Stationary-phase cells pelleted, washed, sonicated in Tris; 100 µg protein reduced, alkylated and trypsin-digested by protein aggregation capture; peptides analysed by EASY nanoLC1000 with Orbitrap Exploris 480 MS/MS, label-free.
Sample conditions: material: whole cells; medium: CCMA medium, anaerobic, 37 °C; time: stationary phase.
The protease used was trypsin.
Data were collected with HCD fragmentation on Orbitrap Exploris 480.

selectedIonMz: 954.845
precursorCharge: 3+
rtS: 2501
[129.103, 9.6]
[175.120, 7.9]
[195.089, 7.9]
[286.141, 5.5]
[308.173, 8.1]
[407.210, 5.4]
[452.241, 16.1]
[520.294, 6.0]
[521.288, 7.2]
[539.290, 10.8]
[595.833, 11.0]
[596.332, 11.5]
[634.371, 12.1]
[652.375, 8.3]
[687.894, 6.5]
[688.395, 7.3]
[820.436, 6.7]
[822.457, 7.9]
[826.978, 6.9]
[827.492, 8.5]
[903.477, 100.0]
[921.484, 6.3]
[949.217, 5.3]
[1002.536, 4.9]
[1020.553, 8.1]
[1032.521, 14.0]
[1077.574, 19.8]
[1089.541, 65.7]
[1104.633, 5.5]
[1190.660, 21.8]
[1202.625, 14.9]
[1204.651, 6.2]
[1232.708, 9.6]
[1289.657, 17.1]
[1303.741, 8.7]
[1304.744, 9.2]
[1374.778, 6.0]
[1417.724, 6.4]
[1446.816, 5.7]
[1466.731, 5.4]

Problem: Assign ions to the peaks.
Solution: [(175.120, "y1 +R"), (407.210, "y3 +TM"), (520.294, "y4 +L"), (903.477, "y8"), (452.241, "y8++"), (1032.521, "y9 +E"), (1089.541, "y10 +G"), (1202.625, "y11 +I"), (1289.657, "y12 +S"), (1417.724, "y13 +Q"), (195.089, "b2 +GH"), (308.173, "b3 +I"), (521.288, "b5 +VN"), (634.371, "b6 +I"), (820.436, "b8 +GE"), (921.484, "b9 +T"), (1020.553, "b10 +V"), (1077.574, "b11 +G"), (539.290, "b11++"), (1190.660, "b12 +I"), (595.833, "b12++"), (1303.741, "b13 +I"), (652.375, "b13++"), (1374.778, "b14 +A"), (687.894, "b14++"), (1002.536, "b10-H2O"), (596.332, "b12++ iso1"), (688.395, "b14++ iso1"), (1304.744, "b13 iso1")]

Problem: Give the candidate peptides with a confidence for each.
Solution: {"GHIVNIGETVGIIAAQSIGEPGTQLTMR": "99%"}